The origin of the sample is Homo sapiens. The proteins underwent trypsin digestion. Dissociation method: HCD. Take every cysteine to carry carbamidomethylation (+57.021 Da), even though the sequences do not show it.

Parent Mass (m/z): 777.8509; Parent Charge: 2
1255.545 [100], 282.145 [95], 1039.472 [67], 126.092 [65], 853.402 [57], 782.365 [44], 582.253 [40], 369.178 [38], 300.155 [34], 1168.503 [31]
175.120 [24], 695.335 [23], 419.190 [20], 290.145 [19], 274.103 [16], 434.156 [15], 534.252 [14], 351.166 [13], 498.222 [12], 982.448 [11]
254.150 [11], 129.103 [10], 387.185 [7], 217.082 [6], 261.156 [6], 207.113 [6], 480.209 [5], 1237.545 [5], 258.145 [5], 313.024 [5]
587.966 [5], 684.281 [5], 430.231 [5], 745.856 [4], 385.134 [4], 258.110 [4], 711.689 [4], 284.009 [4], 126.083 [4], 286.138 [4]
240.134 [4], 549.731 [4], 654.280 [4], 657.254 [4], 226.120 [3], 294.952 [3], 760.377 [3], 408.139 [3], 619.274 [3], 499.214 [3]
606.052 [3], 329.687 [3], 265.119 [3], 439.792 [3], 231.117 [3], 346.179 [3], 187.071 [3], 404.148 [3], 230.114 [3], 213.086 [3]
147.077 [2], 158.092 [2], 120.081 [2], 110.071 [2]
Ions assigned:
mz,ion
175.120,y_1
290.145,y_2
419.190,y_3
582.253,y_4
695.335,y_5
782.365,y_6
853.402,y_7
982.448,y_8
1039.472,y_9
1168.503,y_10
1255.545,y_11
300.155,b_2
387.185,b_3
158.092,y_1-NH3
1237.545,y_11-H2O
619.274,y_11-H2O++
282.145,b_2-H2O
369.178,b_3-H2O
498.222,b_4-H2O
684.281,b_6-H2O
187.071,EG internal
217.082,SE internal
258.110,GEA internal
274.103,SEG internal
408.139,YED internal
Match: [+42.0106]-EKSEGEASLYEDR
Certainty: 0.98
Calculated monoisotopic mass: 1553.6845 Da
Share of listed intensity explained: 73%
Backbone bonds with an ion: 11 of 12
Observed mass: 1553.687 Da